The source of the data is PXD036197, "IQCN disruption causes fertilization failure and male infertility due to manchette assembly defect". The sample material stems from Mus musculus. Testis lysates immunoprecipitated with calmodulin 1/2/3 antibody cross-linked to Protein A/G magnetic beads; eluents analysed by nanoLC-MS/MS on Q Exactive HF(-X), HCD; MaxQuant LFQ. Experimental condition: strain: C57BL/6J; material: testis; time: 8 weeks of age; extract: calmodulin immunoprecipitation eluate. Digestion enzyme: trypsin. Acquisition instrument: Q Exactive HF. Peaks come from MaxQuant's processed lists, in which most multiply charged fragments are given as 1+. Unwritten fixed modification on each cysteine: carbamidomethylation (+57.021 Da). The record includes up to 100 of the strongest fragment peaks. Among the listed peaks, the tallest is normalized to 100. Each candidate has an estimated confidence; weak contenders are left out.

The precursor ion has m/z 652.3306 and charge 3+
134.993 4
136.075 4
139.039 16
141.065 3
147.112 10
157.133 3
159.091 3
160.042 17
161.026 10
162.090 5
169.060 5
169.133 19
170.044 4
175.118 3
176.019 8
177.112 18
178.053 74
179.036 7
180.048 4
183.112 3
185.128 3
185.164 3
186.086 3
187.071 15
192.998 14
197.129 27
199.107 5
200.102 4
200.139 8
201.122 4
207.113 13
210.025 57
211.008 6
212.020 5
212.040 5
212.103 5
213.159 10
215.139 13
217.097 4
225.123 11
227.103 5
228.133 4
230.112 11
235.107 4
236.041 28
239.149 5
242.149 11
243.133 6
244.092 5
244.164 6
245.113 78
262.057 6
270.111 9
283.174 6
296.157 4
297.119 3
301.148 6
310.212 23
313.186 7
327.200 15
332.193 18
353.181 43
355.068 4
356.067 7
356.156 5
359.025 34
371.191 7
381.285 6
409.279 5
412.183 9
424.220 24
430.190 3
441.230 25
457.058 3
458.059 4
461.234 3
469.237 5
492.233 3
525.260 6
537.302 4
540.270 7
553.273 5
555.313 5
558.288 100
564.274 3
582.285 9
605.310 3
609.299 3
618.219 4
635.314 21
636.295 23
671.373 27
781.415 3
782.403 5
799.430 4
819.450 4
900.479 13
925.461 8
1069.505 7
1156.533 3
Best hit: ELQALQGEGETQLPEGQK
Confidence: very strong
Alternative assignments: none close
PTMs: none
Chemical formula: C82H135N23O32
Calculated monoisotopic mass: 1953.9643 Da
Precursor mass error: +2.9 ppm
Matched intensity: 28%
Backbone bonds with an ion: 10 of 17
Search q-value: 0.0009
Source protein: Unconventional myosin-VIIa (Myo7a, P97479)
Location: 1086-1103
Protein's organism: Mus musculus
Precursor neutral mass: 1953.970 Da
Order not fixed by the main ion series: E1-L2, A4-L5, Q6-E10, G16-Q17
Fragment annotation: [(147.11, "y1"), (332.19, "y3"), (461.23, "y4"), (558.29, "y5"), (671.37, "y6"), (799.43, "y7"), (900.48, "y8"), (243.13, "b2"), (371.19, "b3"), (555.31, "b5"), (781.42, "y7-H2O"), (782.40, "y7-NH3"), (1069.51, "y10-NH3"), (225.12, "b2-H2O"), (353.18, "b3-H2O"), (424.22, "b4-H2O"), (537.30, "b5-H2O"), (215.14, "a2"), (244.09, "internal GEG"), (313.19, "internal LQA"), (412.18, "internal PEGQ")]